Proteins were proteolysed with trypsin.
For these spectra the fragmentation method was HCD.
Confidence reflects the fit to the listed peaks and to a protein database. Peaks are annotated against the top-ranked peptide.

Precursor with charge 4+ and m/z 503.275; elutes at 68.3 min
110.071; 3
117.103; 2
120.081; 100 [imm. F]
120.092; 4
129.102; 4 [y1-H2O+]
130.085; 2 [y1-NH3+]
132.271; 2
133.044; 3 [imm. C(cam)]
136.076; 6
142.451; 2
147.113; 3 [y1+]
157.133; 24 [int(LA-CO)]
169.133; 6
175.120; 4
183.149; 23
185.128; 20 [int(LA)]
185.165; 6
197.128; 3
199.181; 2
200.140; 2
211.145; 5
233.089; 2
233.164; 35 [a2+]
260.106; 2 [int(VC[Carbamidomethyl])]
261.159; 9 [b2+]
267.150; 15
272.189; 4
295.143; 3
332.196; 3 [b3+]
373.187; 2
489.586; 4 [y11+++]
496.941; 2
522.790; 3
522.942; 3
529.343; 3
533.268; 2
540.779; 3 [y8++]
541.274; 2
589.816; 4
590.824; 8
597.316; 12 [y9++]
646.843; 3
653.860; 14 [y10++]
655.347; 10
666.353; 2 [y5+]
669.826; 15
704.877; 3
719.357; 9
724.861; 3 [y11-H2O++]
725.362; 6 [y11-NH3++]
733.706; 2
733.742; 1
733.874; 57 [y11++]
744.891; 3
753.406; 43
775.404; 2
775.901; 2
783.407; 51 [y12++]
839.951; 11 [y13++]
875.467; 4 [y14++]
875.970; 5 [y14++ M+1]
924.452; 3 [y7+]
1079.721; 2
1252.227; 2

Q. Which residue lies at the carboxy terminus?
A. Lysine, symbol K.

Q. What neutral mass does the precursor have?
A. Taking the proton mass 1.00728 off the m/z and then multiplying by 4 gives 2009.071 Da.

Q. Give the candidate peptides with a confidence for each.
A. {"FLALVC[Carbamidomethyl]ILREESFERK": "almost certain"}

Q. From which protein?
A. Ras-related GTP-binding protein C (RRAGC, Q9HB90, Homo sapiens), residues 334 to 349 (not unique: other genes encoding it, 1).

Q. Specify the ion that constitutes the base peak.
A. m/z 120.081, ion imm. F, the immonium ion of phenylalanine.

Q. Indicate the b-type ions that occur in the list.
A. b2 and b3.

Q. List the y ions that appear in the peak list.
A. y1, y5, y7, y8, y9, y10, y11, y12, y13 and y14.